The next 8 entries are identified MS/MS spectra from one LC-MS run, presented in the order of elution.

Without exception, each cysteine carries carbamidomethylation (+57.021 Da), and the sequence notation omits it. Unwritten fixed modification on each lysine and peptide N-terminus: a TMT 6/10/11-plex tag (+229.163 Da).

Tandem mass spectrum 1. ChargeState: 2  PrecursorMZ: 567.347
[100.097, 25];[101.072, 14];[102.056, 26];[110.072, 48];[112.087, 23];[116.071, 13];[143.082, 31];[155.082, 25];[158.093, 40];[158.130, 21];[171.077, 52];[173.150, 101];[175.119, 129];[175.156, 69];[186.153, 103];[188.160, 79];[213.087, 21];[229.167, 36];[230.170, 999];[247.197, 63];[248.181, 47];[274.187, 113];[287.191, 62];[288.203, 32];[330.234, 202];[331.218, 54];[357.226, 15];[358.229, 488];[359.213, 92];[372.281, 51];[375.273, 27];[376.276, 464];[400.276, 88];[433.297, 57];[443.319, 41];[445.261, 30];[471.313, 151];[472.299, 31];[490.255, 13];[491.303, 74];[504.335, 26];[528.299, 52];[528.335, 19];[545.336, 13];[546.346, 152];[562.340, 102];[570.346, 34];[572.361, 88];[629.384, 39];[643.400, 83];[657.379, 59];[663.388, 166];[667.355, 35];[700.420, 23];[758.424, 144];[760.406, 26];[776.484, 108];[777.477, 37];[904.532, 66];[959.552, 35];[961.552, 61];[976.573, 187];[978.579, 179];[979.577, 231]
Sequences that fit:
1) GALTADK, high, 99%
Explained peaks:
[100.097, 25] ?;[101.072, 14] ?;[102.056, 26] ?;[110.072, 48] ?;[112.087, 23] ?;[116.071, 13] ?;[143.082, 31] ?;[155.082, 25] ?;[158.093, 40] ?;[158.130, 21] ?;[171.077, 52] ?;[173.150, 101] ?;[175.119, 129] ?;[175.156, 69] ?;[186.153, 103] ?;[188.160, 79] ?;[213.087, 21] ?;[229.167, 36] ?;[230.170, 999] tag ion;[247.197, 63] ?;[248.181, 47] ?;[274.187, 113] ?;[287.191, 62] b1;[288.203, 32] ?;[330.234, 202] a2;[331.218, 54] ?;[357.226, 15] ?;[358.229, 488] b2;[359.213, 92] ?;[372.281, 51] ?;[375.273, 27] ?;[376.276, 464] y1;[400.276, 88] ?;[433.297, 57] ?;[443.319, 41] a3;[445.261, 30] ?;[471.313, 151] b3;[472.299, 31] ?;[490.255, 13] ?;[491.303, 74] y2;[504.335, 26] ?;[528.299, 52] ?;[528.335, 19] ?;[545.336, 13] ?;[546.346, 152] ?;[562.340, 102] y3;[570.346, 34] ?;[572.361, 88] b4;[629.384, 39] ?;[643.400, 83] b5;[657.379, 59] ?;[663.388, 166] y4;[667.355, 35] ?;[700.420, 23] ?;[758.424, 144] b6;[760.406, 26] ?;[776.484, 108] ?;[777.477, 37] ?;[904.532, 66] ?;[959.552, 35] ?;[961.552, 61] ?;[976.573, 187] ?;[978.579, 179] ?;[979.577, 231] ?

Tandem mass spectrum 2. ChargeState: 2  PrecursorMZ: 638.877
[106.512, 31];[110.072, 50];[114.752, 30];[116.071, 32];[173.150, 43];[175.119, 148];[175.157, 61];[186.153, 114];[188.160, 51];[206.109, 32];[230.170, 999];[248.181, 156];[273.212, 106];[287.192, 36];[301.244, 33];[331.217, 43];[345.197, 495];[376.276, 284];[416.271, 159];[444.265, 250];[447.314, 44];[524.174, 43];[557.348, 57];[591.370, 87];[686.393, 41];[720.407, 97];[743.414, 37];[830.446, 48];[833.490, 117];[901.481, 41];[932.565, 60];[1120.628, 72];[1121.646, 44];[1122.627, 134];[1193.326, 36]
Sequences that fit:
1) DVIEGSAK, high, 99%
Explained peaks:
[106.512, 31] ?;[110.072, 50] ?;[114.752, 30] ?;[116.071, 32] ?;[173.150, 43] ?;[175.119, 148] ?;[175.157, 61] ?;[186.153, 114] ?;[188.160, 51] ?;[206.109, 32] ?;[230.170, 999] tag ion;[248.181, 156] ?;[273.212, 106] ?;[287.192, 36] ?;[301.244, 33] ?;[331.217, 43] ?;[345.197, 495] b1;[376.276, 284] y1;[416.271, 159] a2;[444.265, 250] b2;[447.314, 44] y2;[524.174, 43] ?;[557.348, 57] b3;[591.370, 87] y4;[686.393, 41] b4;[720.407, 97] y5;[743.414, 37] b5;[830.446, 48] b6;[833.490, 117] y6;[901.481, 41] b7;[932.565, 60] y7;[1120.628, 72] ?;[1121.646, 44] ?;[1122.627, 134] ?;[1193.326, 36] ?

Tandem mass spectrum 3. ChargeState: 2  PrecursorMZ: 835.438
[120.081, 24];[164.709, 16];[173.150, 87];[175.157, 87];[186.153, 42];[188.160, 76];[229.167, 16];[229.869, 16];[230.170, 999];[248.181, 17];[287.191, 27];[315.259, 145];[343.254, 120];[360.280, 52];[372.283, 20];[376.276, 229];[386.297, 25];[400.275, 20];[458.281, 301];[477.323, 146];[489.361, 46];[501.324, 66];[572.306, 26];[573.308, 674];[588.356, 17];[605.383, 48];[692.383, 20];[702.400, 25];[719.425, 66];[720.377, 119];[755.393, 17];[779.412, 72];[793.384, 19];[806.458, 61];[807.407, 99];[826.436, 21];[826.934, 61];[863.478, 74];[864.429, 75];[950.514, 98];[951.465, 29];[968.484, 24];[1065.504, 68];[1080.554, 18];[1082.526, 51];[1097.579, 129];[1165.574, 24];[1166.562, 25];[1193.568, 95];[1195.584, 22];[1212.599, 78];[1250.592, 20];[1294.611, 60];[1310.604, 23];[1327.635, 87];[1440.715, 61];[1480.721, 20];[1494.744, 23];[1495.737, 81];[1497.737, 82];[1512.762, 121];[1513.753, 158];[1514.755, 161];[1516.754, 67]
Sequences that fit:
1) LDDFSGSNQTK, high, 99%
Explained peaks:
[120.081, 24] immonium F;[164.709, 16] ?;[173.150, 87] ?;[175.157, 87] ?;[186.153, 42] ?;[188.160, 76] ?;[229.167, 16] ?;[229.869, 16] ?;[230.170, 999] tag ion;[248.181, 17] ?;[287.191, 27] ?;[315.259, 145] a1;[343.254, 120] b1;[360.280, 52] ?;[372.283, 20] ?;[376.276, 229] y1;[386.297, 25] ?;[400.275, 20] ?;[458.281, 301] b2;[477.323, 146] y2;[489.361, 46] ?;[501.324, 66] ?;[572.306, 26] ?;[573.308, 674] b3;[588.356, 17] y3-NH3;[605.383, 48] y3;[692.383, 20] a4;[702.400, 25] y4-NH3;[719.425, 66] y4;[720.377, 119] b4;[755.393, 17] ?;[779.412, 72] a5;[793.384, 19] ?;[806.458, 61] y5;[807.407, 99] b5;[826.436, 21] p-H2O 2+;[826.934, 61] p-NH3 2+;[863.478, 74] y6;[864.429, 75] b6;[950.514, 98] y7;[951.465, 29] b7;[968.484, 24] ?;[1065.504, 68] b8;[1080.554, 18] y8-NH3;[1082.526, 51] ?;[1097.579, 129] y8;[1165.574, 24] a9;[1166.562, 25] ?;[1193.568, 95] b9;[1195.584, 22] y9-NH3;[1212.599, 78] y9;[1250.592, 20] ?;[1294.611, 60] b10;[1310.604, 23] y10-NH3;[1327.635, 87] y10;[1440.715, 61] ?;[1480.721, 20] ?;[1494.744, 23] ?;[1495.737, 81] ?;[1497.737, 82] ?;[1512.762, 121] ?;[1513.753, 158] ?;[1514.755, 161] ?;[1516.754, 67] ?

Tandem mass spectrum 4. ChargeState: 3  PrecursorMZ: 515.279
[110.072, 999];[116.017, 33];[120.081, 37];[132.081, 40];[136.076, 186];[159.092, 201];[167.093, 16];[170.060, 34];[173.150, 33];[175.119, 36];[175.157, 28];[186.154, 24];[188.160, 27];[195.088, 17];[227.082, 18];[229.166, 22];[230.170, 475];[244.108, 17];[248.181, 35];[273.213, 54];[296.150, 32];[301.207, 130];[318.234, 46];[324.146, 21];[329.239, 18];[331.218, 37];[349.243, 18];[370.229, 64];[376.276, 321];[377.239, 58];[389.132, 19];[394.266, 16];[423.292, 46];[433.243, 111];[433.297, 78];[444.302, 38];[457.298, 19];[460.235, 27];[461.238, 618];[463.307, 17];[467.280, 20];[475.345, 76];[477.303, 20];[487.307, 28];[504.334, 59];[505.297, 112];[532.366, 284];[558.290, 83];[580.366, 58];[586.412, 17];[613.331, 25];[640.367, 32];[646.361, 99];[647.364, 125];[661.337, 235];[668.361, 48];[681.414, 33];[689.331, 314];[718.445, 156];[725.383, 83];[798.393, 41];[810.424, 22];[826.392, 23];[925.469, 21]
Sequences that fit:
1) ACPMHWGVK, high, 99%
Explained peaks:
[110.072, 999] immonium H;[116.017, 33] ?;[120.081, 37] ?;[132.081, 40] ?;[136.076, 186] ?;[159.092, 201] immonium W;[167.093, 16] ?;[170.060, 34] ?;[173.150, 33] ?;[175.119, 36] ?;[175.157, 28] ?;[186.154, 24] ?;[188.160, 27] ?;[195.088, 17] ?;[227.082, 18] ?;[229.166, 22] ?;[230.170, 475] tag ion;[244.108, 17] internal WG;[248.181, 35] ?;[273.213, 54] a1;[296.150, 32] internal HW-CO;[301.207, 130] b1;[318.234, 46] ?;[324.146, 21] internal HW;[329.239, 18] ?;[331.218, 37] ?;[349.243, 18] ?;[370.229, 64] ?;[376.276, 321] y1;[377.239, 58] ?;[389.132, 19] internal CPM;[394.266, 16] ?;[423.292, 46] ?;[433.243, 111] a2;[433.297, 78] ?;[444.302, 38] ?;[457.298, 19] ?;[460.235, 27] ?;[461.238, 618] b2;[463.307, 17] ?;[467.280, 20] ?;[475.345, 76] y2;[477.303, 20] ?;[487.307, 28] ?;[504.334, 59] ?;[505.297, 112] ?;[532.366, 284] y3;[558.290, 83] b3;[580.366, 58] ?;[586.412, 17] ?;[613.331, 25] ?;[640.367, 32] ?;[646.361, 99] ?;[647.364, 125] ?;[661.337, 235] a4;[668.361, 48] ?;[681.414, 33] ?;[689.331, 314] b4;[718.445, 156] y4;[725.383, 83] ?;[798.393, 41] a5;[810.424, 22] ?;[826.392, 23] b5;[925.469, 21] ?

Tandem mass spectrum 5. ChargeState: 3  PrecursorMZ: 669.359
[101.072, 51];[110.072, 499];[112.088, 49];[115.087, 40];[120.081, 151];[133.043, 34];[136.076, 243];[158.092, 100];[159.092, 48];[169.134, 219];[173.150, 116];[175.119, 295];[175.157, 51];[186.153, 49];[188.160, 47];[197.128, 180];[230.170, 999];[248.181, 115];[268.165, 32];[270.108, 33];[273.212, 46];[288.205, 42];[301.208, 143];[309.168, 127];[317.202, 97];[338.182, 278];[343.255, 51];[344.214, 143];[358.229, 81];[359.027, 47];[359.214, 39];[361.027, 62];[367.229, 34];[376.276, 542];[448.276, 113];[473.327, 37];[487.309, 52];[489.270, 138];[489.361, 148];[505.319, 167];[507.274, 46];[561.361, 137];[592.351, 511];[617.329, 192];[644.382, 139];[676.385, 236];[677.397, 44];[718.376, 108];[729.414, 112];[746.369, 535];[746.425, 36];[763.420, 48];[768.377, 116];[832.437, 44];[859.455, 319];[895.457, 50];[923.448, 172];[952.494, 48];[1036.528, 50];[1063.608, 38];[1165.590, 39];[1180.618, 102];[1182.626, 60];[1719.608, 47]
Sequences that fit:
1) AFIDSCLQLHSEK, high, 99%
Explained peaks:
[101.072, 51] immonium Q;[110.072, 499] immonium H;[112.088, 49] ?;[115.087, 40] ?;[120.081, 151] immonium F;[133.043, 34] immonium C(cam);[136.076, 243] ?;[158.092, 100] ?;[159.092, 48] ?;[169.134, 219] ?;[173.150, 116] ?;[175.119, 295] ?;[175.157, 51] ?;[186.153, 49] ?;[188.160, 47] ?;[197.128, 180] ?;[230.170, 999] tag ion;[248.181, 115] ?;[268.165, 32] ?;[270.108, 33] ?;[273.212, 46] a1;[288.205, 42] ?;[301.208, 143] b1;[309.168, 127] ?;[317.202, 97] ?;[338.182, 278] internal LHS;[343.255, 51] ?;[344.214, 143] ?;[358.229, 81] ?;[359.027, 47] ?;[359.214, 39] ?;[361.027, 62] ?;[367.229, 34] ?;[376.276, 542] y1;[448.276, 113] b2;[473.327, 37] ?;[487.309, 52] y2-H2O;[489.270, 138] ?;[489.361, 148] ?;[505.319, 167] y2;[507.274, 46] ?;[561.361, 137] b3;[592.351, 511] y3;[617.329, 192] ?;[644.382, 139] ?;[676.385, 236] b4;[677.397, 44] ?;[718.376, 108] ?;[729.414, 112] y4;[746.369, 535] ?;[746.425, 36] ?;[763.420, 48] b5;[768.377, 116] ?;[832.437, 44] ?;[859.455, 319] ?;[895.457, 50] a6;[923.448, 172] b6;[952.494, 48] ?;[1036.528, 50] b7;[1063.608, 38] ?;[1165.590, 39] ?;[1180.618, 102] ?;[1182.626, 60] ?;[1719.608, 47] ?

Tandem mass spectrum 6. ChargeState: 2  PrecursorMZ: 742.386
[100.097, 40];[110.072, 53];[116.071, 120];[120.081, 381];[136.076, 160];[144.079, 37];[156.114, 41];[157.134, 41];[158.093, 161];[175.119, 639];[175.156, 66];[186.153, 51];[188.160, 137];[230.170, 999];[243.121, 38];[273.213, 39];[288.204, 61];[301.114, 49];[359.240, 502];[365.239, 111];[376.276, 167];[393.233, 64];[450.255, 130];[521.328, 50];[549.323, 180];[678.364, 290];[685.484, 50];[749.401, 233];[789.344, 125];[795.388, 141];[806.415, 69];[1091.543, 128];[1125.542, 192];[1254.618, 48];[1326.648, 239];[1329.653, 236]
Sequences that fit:
1) YGVEAFNDALR, high, 99%
Explained peaks:
[100.097, 40] ?;[110.072, 53] ?;[116.071, 120] ?;[120.081, 381] immonium F;[136.076, 160] immonium Y;[144.079, 37] ?;[156.114, 41] ?;[157.134, 41] ?;[158.093, 161] y1-NH3;[175.119, 639] y1;[175.156, 66] ?;[186.153, 51] ?;[188.160, 137] ?;[230.170, 999] tag ion;[243.121, 38] ?;[273.213, 39] ?;[288.204, 61] y2;[301.114, 49] internal NDA;[359.240, 502] y3;[365.239, 111] a1;[376.276, 167] ?;[393.233, 64] b1;[450.255, 130] b2;[521.328, 50] a3;[549.323, 180] b3;[678.364, 290] b4;[685.484, 50] ?;[749.401, 233] b5;[789.344, 125] ?;[795.388, 141] ?;[806.415, 69] y7;[1091.543, 128] y10;[1125.542, 192] b8;[1254.618, 48] ?;[1326.648, 239] ?;[1329.653, 236] ?

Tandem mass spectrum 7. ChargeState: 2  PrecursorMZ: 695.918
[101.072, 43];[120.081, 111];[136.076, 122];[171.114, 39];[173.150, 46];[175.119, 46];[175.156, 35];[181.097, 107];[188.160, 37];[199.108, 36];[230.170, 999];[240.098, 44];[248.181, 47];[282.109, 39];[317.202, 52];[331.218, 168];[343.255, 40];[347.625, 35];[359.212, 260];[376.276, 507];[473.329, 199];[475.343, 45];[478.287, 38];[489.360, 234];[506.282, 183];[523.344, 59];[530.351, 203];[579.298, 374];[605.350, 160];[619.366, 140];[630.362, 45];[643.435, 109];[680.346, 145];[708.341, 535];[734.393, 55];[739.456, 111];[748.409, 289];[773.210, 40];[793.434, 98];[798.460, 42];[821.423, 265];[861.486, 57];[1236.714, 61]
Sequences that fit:
1) EFLELGPK, high, 99%
Explained peaks:
[101.072, 43] ?;[120.081, 111] immonium F;[136.076, 122] ?;[171.114, 39] ?;[173.150, 46] ?;[175.119, 46] ?;[175.156, 35] ?;[181.097, 107] ?;[188.160, 37] ?;[199.108, 36] ?;[230.170, 999] tag ion;[240.098, 44] ?;[248.181, 47] ?;[282.109, 39] ?;[317.202, 52] ?;[331.218, 168] a1;[343.255, 40] ?;[347.625, 35] ?;[359.212, 260] b1;[376.276, 507] y1;[473.329, 199] y2;[475.343, 45] ?;[478.287, 38] a2;[489.360, 234] ?;[506.282, 183] b2;[523.344, 59] ?;[530.351, 203] y3;[579.298, 374] ?;[605.350, 160] ?;[619.366, 140] b3;[630.362, 45] ?;[643.435, 109] y4;[680.346, 145] ?;[708.341, 535] ?;[734.393, 55] ?;[739.456, 111] ?;[748.409, 289] b4;[773.210, 40] ?;[793.434, 98] ?;[798.460, 42] ?;[821.423, 265] ?;[861.486, 57] b5;[1236.714, 61] ?

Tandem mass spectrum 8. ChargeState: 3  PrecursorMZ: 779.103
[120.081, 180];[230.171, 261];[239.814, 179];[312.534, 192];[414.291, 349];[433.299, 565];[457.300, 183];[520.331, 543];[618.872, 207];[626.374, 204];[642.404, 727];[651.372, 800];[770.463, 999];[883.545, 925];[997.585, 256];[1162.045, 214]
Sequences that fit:
1) LALDQINQAFDLIMSGK, high, 99%
Explained peaks:
[120.081, 180] immonium F;[230.171, 261] tag ion;[239.814, 179] ?;[312.534, 192] ?;[414.291, 349] b2;[433.299, 565] y2;[457.300, 183] ?;[520.331, 543] y3;[618.872, 207] ?;[626.374, 204] ?;[642.404, 727] b4;[651.372, 800] y4;[770.463, 999] b5;[883.545, 925] b6;[997.585, 256] b7;[1162.045, 214] ?

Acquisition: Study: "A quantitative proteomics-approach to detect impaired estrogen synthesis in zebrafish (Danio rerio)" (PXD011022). Sample species: Danio rerio. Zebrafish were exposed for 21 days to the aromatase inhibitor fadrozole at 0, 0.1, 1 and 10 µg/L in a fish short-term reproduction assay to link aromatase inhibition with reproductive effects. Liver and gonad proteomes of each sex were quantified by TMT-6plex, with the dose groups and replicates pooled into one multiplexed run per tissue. Recorded for this sample: material: testis; time: 21 days exposure. The proteins had been digested by trypsin. The mass spectrometer was Q Exactive.